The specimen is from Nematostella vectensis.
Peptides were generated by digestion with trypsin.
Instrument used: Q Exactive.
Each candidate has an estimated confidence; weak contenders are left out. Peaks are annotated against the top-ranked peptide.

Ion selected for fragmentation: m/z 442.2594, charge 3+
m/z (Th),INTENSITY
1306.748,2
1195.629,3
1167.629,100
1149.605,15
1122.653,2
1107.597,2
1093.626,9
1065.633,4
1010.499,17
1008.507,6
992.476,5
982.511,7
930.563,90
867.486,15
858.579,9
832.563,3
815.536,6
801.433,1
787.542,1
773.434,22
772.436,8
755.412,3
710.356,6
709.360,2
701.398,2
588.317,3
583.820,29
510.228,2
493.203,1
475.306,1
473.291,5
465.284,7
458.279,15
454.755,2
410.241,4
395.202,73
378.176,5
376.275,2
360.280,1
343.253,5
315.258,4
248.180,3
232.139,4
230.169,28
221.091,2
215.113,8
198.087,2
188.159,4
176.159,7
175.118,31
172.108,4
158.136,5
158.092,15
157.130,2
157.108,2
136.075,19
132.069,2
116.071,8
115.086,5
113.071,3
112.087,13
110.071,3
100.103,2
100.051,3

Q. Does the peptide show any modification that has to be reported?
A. Yes (a TMT 6/10/11-plex tag on the N-terminus and a TMT 6/10/11-plex tag on K3).

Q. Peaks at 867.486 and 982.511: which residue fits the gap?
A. A gap of 115.025 fits aspartate (D), residue mass 115.027.

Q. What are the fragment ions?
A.
175.118: y1 +R
232.139: y2 +G
395.202: y3 +Y
510.228: y4 +D
867.486: y5 +K(tmt)
982.511: y6 +D
343.253: b1 +(tmt)-L
458.279: b2 +D
815.536: b3 +K(tmt)
930.563: b4 +D
1093.626: b5 +Y
157.108: y1-H2O
158.092: y1-NH3
215.113: y2-NH3
378.176: y3-NH3
493.203: y4-NH3
315.258: a1
787.542: a3
1065.633: a5
221.091: internal-YG
473.291: internal-DK(tmt)
588.317: internal-DK(tmt)D
112.087: imm R-NH3
136.075: imm Y
230.169: tag ion

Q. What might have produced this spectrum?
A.
#1 (tmt)-LDK(tmt)DYGR [0.99]

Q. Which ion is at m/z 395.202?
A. That peak, m/z 395.202, is y3: the last 3 residues (YGR), charge 1+.